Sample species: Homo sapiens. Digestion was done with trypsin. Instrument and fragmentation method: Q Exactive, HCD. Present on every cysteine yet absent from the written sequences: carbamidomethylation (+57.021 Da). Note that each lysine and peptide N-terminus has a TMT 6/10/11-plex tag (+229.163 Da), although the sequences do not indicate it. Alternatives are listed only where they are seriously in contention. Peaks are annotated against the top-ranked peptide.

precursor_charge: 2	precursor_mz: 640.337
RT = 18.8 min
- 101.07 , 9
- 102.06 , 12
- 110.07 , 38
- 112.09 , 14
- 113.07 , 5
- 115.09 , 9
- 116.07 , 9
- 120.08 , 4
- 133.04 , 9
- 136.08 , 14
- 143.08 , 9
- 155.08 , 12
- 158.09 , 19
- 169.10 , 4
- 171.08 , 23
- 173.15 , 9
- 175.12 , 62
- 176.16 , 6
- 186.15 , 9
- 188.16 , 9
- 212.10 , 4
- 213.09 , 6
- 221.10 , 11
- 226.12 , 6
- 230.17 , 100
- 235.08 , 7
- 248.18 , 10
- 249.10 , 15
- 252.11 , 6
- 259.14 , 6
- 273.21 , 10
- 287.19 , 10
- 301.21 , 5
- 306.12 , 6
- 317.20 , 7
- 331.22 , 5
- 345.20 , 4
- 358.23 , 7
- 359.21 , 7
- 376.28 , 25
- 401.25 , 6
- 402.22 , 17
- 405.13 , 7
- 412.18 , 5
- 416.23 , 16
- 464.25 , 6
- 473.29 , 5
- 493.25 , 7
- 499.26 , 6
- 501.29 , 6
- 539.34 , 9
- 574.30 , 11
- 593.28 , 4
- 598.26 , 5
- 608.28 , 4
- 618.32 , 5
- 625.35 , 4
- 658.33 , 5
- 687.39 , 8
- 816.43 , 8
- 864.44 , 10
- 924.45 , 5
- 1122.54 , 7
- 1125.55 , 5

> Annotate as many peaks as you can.
230.17 = intact tag, 175.12 = y1, 158.09 = y1-NH3, 416.23 = b2, 112.09 = imm R-NH3, 102.06 = imm E, 574.30 = b4, 864.44 = y8, 273.21 = a1, 687.39 = b5, 816.43 = b6, 464.25 = y4, 259.14 = y2-NH3, 301.21 = b1

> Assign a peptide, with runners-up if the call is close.
ADTGLETSTR [confident, 99%]